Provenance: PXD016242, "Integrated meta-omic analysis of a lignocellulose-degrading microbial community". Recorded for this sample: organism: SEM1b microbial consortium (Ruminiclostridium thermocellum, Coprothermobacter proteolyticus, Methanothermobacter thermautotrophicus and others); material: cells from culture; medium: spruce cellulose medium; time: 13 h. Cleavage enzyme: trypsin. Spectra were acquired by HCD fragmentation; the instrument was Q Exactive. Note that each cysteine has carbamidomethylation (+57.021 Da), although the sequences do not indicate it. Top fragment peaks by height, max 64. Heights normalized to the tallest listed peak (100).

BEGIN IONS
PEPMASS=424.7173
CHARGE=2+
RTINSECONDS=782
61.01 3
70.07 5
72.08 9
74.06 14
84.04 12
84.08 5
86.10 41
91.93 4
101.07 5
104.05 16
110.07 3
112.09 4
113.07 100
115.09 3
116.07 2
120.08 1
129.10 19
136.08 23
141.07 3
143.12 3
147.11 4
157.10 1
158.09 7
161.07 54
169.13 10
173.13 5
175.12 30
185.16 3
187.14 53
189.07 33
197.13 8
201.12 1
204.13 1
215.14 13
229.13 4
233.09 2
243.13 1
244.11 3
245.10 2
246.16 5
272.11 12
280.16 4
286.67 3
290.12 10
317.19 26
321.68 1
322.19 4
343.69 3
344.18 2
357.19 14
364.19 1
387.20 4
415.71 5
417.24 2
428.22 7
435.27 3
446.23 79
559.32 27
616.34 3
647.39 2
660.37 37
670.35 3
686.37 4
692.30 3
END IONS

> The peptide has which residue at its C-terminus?
Arginine, written R.

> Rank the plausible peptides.
  GMTIEAAR (very strong)

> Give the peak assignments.
y4 (446.23) | a2 (161.07) | internal-TI-28 (187.14) | imm. L/I (86.10) | y6 (660.37) | b2 (189.07) | y1 (175.12) | y5 (559.32) | y3 (317.19) | imm. M (104.05) | imm. T (74.06) | internal-TI (215.14) | imm. E-18 (84.04) | b3-18 (272.11) | b3 (290.12) | internal-TI-18 (197.13) | y1-17 (158.09) | y4-18 (428.22) | y2 (246.16) | precursor-18^2 (415.71) | y2-17 (229.13) | y5^2 (280.16) | y7-18^2 (387.20) | imm. R-17 (112.09) | internal-MT (233.09) | internal-TIE (344.18) | y6-18^2 (321.68) | internal-IE (243.13)